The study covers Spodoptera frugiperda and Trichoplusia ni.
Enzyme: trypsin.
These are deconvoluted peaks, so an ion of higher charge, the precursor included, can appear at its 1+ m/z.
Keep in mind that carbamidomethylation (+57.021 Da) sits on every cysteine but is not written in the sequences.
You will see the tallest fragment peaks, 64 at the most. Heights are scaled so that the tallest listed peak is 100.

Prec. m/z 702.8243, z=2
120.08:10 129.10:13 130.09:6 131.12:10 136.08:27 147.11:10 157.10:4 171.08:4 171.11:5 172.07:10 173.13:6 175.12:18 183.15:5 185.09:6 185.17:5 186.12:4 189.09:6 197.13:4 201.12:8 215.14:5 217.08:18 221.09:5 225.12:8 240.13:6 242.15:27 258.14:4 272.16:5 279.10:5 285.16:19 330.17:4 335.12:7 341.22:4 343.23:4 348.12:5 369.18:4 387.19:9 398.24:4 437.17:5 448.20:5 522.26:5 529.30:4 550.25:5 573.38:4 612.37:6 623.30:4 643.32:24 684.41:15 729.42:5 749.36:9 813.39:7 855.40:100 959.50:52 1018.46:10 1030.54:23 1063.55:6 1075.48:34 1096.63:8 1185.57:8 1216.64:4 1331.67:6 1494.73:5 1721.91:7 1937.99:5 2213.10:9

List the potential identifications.
TDIGYPDFSAYR, near certain

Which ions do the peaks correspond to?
[(120.08, "imm F"), (136.08, "imm Y"), (175.12, "y1"), (189.09, "a2"), (217.08, "b2"), (330.17, "b3"), (369.18, "b4-H2O"), (387.19, "b4"), (522.26, "a5"), (550.25, "b5"), (643.32, "y5"), (855.40, "y7"), (1018.46, "y8"), (1075.48, "y9")]

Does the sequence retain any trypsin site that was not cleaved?
None present.